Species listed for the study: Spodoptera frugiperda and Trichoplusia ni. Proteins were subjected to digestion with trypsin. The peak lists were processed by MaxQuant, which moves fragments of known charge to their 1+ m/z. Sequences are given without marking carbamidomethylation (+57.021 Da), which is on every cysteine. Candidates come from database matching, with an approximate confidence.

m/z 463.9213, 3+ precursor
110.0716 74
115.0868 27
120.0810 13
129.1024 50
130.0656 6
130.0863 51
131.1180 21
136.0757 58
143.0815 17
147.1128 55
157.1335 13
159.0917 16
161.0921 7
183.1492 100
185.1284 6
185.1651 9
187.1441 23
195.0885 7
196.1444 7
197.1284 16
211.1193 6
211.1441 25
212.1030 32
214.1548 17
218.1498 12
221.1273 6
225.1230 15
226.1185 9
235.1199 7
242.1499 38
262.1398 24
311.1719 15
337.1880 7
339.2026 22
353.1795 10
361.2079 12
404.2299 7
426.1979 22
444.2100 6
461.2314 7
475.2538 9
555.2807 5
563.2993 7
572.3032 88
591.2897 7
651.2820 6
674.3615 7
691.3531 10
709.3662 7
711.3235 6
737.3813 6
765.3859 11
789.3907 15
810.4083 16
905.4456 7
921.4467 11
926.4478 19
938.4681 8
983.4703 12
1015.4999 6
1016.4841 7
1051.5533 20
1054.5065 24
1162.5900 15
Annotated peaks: 147.1128 -> y1; 262.1398 -> y2; 361.2079 -> y3; 475.2538 -> y4; 572.3032 -> y5; 709.3662 -> y6; 810.4083 -> y7; 938.4681 -> y8; 1051.5533 -> y9; 211.1441 -> b2; 339.2026 -> b3; 129.1024 -> y1-18; 130.0863 -> y1-17; 555.2807 -> y5-17; 691.3531 -> y6-18; 921.4467 -> y8-17; 1162.5900 -> y10-17; 183.1492 -> a2; 212.1030 -> int PN; 214.1548 -> int LQ-28; 235.1199 -> int HP; 242.1499 -> int LQ; 311.1719 -> int PNV; 426.1979 -> int PNVD; 110.0716 -> imm. H
Peptide call: PLQLQTHPNVDK 0.99
Calculated monoisotopic mass: 1388.7412 Da; Precursor error: +0.6 ppm; Intensity explained: 61%; Bond coverage: 10 of 11; Order not fixed by the main ion series: P1-L2